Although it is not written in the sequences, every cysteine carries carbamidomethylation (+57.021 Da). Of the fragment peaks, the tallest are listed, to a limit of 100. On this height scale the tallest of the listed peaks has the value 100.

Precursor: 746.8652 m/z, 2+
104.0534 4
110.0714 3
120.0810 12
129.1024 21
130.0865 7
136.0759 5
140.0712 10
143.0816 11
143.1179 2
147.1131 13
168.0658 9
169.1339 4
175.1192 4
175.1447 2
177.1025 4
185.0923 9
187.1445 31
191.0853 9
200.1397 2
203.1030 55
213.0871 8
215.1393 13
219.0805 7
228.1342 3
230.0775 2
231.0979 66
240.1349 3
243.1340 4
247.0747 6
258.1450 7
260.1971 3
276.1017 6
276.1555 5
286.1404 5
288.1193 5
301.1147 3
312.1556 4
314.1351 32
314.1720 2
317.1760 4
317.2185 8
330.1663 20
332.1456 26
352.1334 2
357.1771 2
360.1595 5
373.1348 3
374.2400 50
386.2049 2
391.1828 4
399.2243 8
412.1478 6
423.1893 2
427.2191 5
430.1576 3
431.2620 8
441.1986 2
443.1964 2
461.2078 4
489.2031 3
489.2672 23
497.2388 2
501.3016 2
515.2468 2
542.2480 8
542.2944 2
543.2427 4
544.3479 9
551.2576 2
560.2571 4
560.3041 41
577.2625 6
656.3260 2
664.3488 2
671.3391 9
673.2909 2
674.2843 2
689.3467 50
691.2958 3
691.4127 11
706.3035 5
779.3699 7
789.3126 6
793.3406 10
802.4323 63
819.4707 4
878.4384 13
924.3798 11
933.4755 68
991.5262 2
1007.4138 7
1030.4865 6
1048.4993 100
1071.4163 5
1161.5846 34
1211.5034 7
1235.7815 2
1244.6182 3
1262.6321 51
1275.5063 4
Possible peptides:
  TETLDMLEADGGIK, probability 0.99
Modified residues: none
Molecular formula: C62H105N15O25S
Calculated monoisotopic mass: 1491.7127 Da
Mass error: +2.1 ppm
Explained intensity: 75%
Protein: Peptide chain release factor 2 (prfB, A0AAE6ITZ0)
Order not fixed by the main ion series: T1-E2
Peak labels: [(1048.4993, "y10"), (933.4755, "y9"), (231.0979, "b2"), (802.4323, "y8"), (203.1030, "a2"), (1262.6321, "y12"), (689.3467, "y7"), (374.2400, "y4"), (560.3041, "y6"), (1161.5846, "y11"), (314.1351, "b3-H2O"), (187.1445, "int(TL-CO)"), (332.1456, "b3"), (489.2672, "y5"), (129.1024, "y1-H2O"), (330.1663, "int(TLD)"), (215.1393, "int(TL)"), (147.1131, "y1"), (671.3391, "y7-H2O"), (317.2185, "y3"), (213.0871, "b2-H2O"), (542.2480, "b5-H2O"), (130.0865, "y1-NH3"), (1030.4865, "y10-H2O"), (247.0747, "int(DM)"), (360.1595, "int(LDM)"), (427.2191, "b4-H2O"), (243.1340, "int(LE)"), (461.2078, "int(TLDM)"), (560.2571, "b5"), (104.0534, "imm. M"), (312.1556, "int(TLD-H2O)"), (228.1342, "int(GGI)"), (489.2031, "int(DMLE)"), (373.1348, "int(EADG)"), (301.1147, "int(ADGG)"), (260.1971, "y2"), (1244.6182, "y12-H2O"), (691.2958, "b6"), (673.2909, "b6-H2O"), (314.1720, "int(LEA)"), (542.2944, "y6-H2O"), (230.0775, "int(DGG)")]
Likely also present: SMGFM(ox)MSEWDEK, charge 2, m/z 747.29; its peaks: b2 219.0805, b3 276.1017, y2 276.1555, y3 391.1828, y4 577.2625, y5 706.3035, y6 793.3406, y7 924.3798, y8 1071.4163, y10 1275.5063

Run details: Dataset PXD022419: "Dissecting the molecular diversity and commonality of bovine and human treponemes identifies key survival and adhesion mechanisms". Protease: trypsin. Which instrument? Q Exactive.